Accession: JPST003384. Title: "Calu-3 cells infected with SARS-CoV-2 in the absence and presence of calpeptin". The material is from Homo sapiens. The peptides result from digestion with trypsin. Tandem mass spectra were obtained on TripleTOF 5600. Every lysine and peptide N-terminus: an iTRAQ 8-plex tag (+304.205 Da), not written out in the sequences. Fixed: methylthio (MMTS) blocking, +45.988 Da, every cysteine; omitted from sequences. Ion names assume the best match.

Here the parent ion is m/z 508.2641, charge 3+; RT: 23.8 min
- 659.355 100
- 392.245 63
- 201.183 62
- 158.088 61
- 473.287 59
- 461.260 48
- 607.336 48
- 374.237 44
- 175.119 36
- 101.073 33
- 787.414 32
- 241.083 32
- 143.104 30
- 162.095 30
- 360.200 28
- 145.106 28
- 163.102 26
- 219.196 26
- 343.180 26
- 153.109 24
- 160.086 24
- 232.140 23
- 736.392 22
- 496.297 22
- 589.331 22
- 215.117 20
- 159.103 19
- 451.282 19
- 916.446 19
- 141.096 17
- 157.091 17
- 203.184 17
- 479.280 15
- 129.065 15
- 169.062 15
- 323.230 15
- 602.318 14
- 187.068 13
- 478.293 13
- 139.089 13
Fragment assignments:
y1 175.119
y2-NH3 215.117
y2 232.140
y3 360.200
b1 392.245
a2 451.282
b2-H2O 461.260
y4 473.287
b2 479.280
b3-H2O 589.331
y5 602.318
b3 607.336
y6 659.355
b4 736.392
y7 787.414
y8 916.446
Candidates, best first:
1) SSQEQGELQGR, 0.99
Theoretical neutral mass: 1521.7690 Da
Error: +1.0 ppm
Share of listed intensity explained: 48%
Bonds covered: 10 of 10
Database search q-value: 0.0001
From protein: Huntingtin-interacting protein 1-related protein (HIP1R, O75146)
Organism: Homo sapiens
Measured neutral mass: 1521.770 Da